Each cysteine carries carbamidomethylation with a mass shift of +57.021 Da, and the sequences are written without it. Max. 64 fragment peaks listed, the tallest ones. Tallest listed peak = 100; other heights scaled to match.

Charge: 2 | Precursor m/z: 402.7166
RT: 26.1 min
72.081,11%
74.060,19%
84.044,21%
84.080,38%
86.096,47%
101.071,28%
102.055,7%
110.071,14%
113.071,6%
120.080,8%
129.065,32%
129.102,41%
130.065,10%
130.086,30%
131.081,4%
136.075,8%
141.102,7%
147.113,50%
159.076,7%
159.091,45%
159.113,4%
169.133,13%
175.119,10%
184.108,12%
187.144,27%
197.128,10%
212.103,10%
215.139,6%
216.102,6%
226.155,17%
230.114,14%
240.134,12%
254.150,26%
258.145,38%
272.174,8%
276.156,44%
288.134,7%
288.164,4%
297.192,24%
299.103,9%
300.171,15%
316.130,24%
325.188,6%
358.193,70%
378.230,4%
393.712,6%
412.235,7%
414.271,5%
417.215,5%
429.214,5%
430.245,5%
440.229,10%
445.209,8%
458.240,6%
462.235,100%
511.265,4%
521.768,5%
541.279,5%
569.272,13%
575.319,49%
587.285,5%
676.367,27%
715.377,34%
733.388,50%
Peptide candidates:
1. AGTLWEK	99%
Elemental formula: C37H57N9O11; Error: +1.1 ppm; Intensity explained: 78%; Backbone bonds with an ion: 6 of 6; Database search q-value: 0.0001; Protein: Peptidase, M28 family protein (TGME49_225850, S8F0T7); Neutral mass: 803.419 Da; Order not fixed by the main ion series: none
Annotated peaks: 74.060: immonium T | 84.044: immonium E-H2O | 84.080: immonium K-NH3 | 86.096: immonium L/I | 101.071: a2 | 102.055: immonium E | 129.065: b2 | 129.102: y1-H2O | 130.086: y1-NH3 | 131.081: int(GT-CO) | 147.113: y1 | 159.076: int(GT) | 159.091: immonium W | 187.144: int(TL-CO) | 197.128: int(TL-H2O) | 212.103: b3-H2O | 215.139: int(TL) | 230.114: b3 | 258.145: y2-H2O | 272.174: int(LW-CO) | 276.156: y2 | 288.134: int(WE-CO) | 288.164: y4²⁺ | 300.171: int(LW) | 316.130: int(WE) | 325.188: b4-H2O | 358.193: y6-H2O²⁺ | 393.712: precursor-H2O²⁺ | 429.214: int(LWE) | 445.209: y3-NH3 | 458.240: int(GTLW) | 462.235: y3 | 511.265: b5-H2O | 575.319: y4 | 676.367: y5 | 715.377: y6-H2O | 733.388: y6

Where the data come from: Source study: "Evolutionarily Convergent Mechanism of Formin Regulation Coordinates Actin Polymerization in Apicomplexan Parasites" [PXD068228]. The origin of the sample is Toxoplasma gondii ME49. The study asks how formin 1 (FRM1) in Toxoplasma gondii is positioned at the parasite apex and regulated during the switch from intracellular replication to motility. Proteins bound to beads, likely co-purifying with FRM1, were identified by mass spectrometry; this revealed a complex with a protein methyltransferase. Experimental condition: strain: ME49; extract: in-gel tryptic digest. Digest: trypsin. Run on Orbitrap Eclipse.